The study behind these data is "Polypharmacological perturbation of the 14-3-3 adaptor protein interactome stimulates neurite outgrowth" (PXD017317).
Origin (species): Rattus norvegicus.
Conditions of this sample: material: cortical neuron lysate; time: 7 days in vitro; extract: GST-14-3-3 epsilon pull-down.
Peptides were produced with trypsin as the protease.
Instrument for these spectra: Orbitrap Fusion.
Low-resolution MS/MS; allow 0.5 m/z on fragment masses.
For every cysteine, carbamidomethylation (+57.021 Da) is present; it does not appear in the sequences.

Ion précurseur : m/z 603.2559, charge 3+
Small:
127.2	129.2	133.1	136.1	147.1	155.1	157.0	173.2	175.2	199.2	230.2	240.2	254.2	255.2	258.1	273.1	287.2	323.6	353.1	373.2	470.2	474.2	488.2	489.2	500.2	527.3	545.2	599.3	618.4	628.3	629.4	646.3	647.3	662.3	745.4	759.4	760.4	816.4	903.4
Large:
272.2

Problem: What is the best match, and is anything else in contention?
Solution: KEDGDTVCSGPGMSDPR
Match probability: 0.99

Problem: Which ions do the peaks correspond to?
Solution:
* 272.2 = y2
* 646.3 = b6
* 175.2 = y1
* 759.4 = y7
* 745.4 = b7
* 545.2 = b5
* 255.2 = y2-17
* 628.3 = b6-18
* 760.4 = y7 13C
* 662.3 = y6
* 903.4 = y9
* 647.3 = b6 13C
* 816.4 = y8
* 240.2 = b2-18
* 254.2 = y2-18
* 258.1 = b2
* 230.2 = a2
* 527.3 = b5-18
* 474.2 = y4
* 373.2 = b3

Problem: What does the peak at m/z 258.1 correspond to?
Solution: The peak at m/z 258.1 comes from b2, that is, the first 2 residues (KE), charge 1+.

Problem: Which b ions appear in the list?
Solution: b2, b3, b5, b6 and b7.